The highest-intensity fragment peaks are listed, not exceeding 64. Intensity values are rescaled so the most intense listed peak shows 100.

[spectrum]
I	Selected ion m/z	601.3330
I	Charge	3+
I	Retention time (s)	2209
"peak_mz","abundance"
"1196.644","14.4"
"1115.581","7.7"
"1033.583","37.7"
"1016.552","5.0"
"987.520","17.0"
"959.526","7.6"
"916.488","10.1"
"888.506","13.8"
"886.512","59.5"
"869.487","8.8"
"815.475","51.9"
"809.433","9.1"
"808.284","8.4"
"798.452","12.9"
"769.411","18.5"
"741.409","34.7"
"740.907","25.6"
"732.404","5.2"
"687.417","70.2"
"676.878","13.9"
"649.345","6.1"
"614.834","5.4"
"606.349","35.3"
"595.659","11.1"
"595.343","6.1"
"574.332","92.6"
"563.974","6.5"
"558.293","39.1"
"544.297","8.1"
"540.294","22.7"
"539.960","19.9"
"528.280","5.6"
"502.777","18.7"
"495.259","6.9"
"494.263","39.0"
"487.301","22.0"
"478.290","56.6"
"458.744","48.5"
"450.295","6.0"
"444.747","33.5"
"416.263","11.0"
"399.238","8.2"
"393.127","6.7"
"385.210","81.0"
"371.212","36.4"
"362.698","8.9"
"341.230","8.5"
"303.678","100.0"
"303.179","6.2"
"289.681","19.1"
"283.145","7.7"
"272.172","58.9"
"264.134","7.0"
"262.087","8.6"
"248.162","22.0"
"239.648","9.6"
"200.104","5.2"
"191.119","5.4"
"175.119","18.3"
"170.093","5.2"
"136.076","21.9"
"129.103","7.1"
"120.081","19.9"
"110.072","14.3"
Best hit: RIAHQYFAQLSALQR
P(correct): 0.99
Alternative assignments: nothing close
Mods: none | Precursor mass error: +1.3 ppm | Intensity explained: 72% | Bonds covered: 12 of 14 | From protein: Carbohydrate sulfotransferase 8 (CHST8, Q9H2A9) | Organism: Homo sapiens | Observed mass: 1800.977 Da | Order not shown by the fragments: R1-A3
Peak identities:
  110.072 imm. H
  120.081 imm. F
  136.076 imm. Y
  175.119 y1
  200.104 internal AQ
  239.648 b4++
  303.179 y2
  303.678 b5++
  341.230 b3
  385.210 b6++
  399.238 y3-NH3
  416.263 y3
  450.295 a4
  458.744 b7++
  478.290 b4
  487.301 y4
  494.263 b8++
  558.293 b9++
  574.332 y5
  595.659 p-NH3+++
  606.349 b5
  614.834 b10++
  649.345 b11-H2O++
  687.417 y6
  741.409 b13-H2O++
  769.411 b6
  798.452 y7-NH3
  815.475 y7
  869.487 y8-NH3
  886.512 y8
  916.488 b7
  959.526 a8
  987.520 b8
  1016.552 y9-NH3
  1033.583 y9
  1115.581 b9
  1196.644 y10

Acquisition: The sample derives from Homo sapiens. Fragmentation by HCD.